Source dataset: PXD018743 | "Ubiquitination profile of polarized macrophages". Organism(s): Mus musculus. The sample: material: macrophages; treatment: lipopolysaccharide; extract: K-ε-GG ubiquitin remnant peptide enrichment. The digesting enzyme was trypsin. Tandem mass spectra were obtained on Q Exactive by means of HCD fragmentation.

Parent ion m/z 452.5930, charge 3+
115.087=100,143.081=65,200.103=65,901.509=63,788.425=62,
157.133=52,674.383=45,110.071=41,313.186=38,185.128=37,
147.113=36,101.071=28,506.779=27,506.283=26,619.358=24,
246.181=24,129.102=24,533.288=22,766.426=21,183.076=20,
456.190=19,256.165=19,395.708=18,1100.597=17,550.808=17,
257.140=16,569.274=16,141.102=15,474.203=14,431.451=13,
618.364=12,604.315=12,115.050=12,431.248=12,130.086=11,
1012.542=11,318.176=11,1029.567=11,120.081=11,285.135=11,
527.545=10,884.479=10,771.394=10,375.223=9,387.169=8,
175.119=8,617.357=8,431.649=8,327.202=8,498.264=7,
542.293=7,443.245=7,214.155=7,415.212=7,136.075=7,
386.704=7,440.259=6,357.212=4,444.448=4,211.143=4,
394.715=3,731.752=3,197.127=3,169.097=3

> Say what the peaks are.
m/z 147.113: y1
m/z 246.181: y2
m/z 375.223: y3
m/z 617.357: y4
m/z 674.383: y5
m/z 788.425: y6
m/z 394.715: y6^2+
m/z 901.509: y7
m/z 1029.567: y8
m/z 1100.597: y9
m/z 550.808: y9^2+
m/z 143.081: b2
m/z 256.165: b3
m/z 327.202: b4
m/z 129.102: y1-H2O
m/z 130.086: y1-NH3
m/z 357.212: y3-H2O
m/z 771.394: y6-NH3
m/z 884.479: y7-NH3
m/z 1012.542: y8-NH3
m/z 506.283: y8-H2O^2+
m/z 506.779: y8-NH3^2+
m/z 542.293: y9-NH3^2+
m/z 115.087: a2
m/z 157.133: int(AI-CO)
m/z 185.128: int(AI)
m/z 200.103: int(AQ)
m/z 313.186: int(IAQ)
m/z 101.071: Imm-Q

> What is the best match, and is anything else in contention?
AAIAQLNGK[+114.0429]EVK (firm, 99%)

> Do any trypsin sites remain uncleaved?
It has none.